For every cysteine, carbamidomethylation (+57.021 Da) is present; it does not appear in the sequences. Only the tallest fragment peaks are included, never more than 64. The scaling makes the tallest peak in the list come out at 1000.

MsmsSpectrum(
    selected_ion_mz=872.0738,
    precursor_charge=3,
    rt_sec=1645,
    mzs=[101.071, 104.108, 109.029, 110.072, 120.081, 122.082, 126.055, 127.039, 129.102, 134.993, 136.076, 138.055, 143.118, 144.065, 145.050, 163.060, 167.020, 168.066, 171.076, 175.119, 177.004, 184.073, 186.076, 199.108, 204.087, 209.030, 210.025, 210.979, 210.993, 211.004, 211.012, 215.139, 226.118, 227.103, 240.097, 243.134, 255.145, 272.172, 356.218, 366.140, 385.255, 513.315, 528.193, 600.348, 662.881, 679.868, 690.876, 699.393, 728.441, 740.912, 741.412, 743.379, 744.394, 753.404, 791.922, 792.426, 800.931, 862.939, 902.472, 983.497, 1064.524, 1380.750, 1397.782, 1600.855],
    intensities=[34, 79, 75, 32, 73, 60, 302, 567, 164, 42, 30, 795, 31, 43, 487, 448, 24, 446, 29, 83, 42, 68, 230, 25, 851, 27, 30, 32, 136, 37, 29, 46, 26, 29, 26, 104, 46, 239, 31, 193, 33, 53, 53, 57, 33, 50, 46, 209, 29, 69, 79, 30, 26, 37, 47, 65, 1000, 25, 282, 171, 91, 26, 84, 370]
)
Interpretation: IELEAN[Glycan:HexNAc2Hex5]KTNIPR (confidence 90%)
Modified residues: an N-glycan of composition HexNAc2Hex5 on N6; Formula: C106H180N20O55; Theoretical neutral mass: 2613.1903 Da; Explained intensity: 61%; Bond coverage: 7 of 11; Protein match: Ig-like domain-containing protein (A0A1I8I158)
Peaks accounted for: 175.119 = y1, 272.172 = y2, 385.255 = y3, 600.348 = y5, 728.441 = y6, 243.134 = b2, 356.218 = b3, 255.145 = y2-NH3, 215.139 = a2, 138.055 = ox HexNAc fragment, 144.065 = ox HexNAc fragment, 168.066 = ox HexNAc-2H2O, 186.076 = ox HexNAc-H2O, 204.087 = ox HexNAc, 366.140 = ox HexHexNAc, 528.193 = ox Hex2HexNAc, 699.393 = Y0^2, 800.931 = Y1^2, 902.472 = Y2^2, 983.497 = Y3^2, 1064.524 = Y4^2, 1397.782 = Y0, 1600.855 = Y1

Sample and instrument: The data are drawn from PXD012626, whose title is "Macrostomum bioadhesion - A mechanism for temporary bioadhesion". The sample under study is from Macrostomum lignano. Sample conditions: strain: DV1. Digestion enzyme: trypsin. Note that the data were acquired on Q Exactive with HCD fragmentation.